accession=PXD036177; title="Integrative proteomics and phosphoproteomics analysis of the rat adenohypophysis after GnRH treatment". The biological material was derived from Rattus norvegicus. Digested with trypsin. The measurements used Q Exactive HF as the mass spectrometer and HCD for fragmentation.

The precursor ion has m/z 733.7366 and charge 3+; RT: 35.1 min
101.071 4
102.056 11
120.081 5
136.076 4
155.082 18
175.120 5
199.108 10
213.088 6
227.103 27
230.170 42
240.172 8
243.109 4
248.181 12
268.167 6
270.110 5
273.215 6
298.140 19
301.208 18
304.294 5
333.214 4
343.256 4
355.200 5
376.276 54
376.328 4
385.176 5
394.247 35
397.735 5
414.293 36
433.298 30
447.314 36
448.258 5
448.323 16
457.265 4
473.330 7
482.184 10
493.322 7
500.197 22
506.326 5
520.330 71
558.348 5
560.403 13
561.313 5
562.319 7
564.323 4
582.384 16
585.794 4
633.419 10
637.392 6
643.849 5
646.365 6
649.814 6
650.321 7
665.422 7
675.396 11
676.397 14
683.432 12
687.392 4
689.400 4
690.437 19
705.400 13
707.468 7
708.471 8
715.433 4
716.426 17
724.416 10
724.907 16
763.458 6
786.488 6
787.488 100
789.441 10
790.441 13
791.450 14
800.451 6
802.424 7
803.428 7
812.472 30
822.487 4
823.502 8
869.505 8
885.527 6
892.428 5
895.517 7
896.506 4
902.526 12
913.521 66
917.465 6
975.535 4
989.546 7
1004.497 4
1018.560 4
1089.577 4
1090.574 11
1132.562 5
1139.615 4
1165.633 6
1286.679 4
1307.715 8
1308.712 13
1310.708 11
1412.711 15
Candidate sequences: {"[TMT6plex]-ALPATETPEASDPGISGK[TMT6plex]": "99%"}
Modified residues: a TMT 6/10/11-plex tag on the N-terminus and a TMT 6/10/11-plex tag on K18; Chemical formula: C90[13C]8H161N21[15N]2O33; Mass error: +2.0 ppm; Cleavages seen: 15 of 17; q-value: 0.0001
Matched peaks: 376.276 (y1), 433.298 (y2), 520.330 (y3), 633.419 (y4), 690.437 (y5), 787.488 (y6), 394.247 (y6²⁺), 902.526 (y7), 989.546 (y8), 1286.679 (y11), 643.849 (y11²⁺), 301.208 (b1), 414.293 (b2), 582.384 (b4), 683.432 (b5), 812.472 (b6), 913.521 (b7), 1139.615 (b9), 1412.711 (b12), 665.422 (b5-H2O), 895.517 (b7-H2O), 273.215 (a1), 885.527 (a7), 155.082 (internal PG), 199.108 (internal TP), 213.088 (internal DP), 227.103 (internal PE), 268.167 (internal PGI), 270.110 (internal DPG), 298.140 (internal PEA), 355.200 (internal PGIS), 500.197 (internal PEASD), 102.056 (imm(E)), 230.170 (tag ion)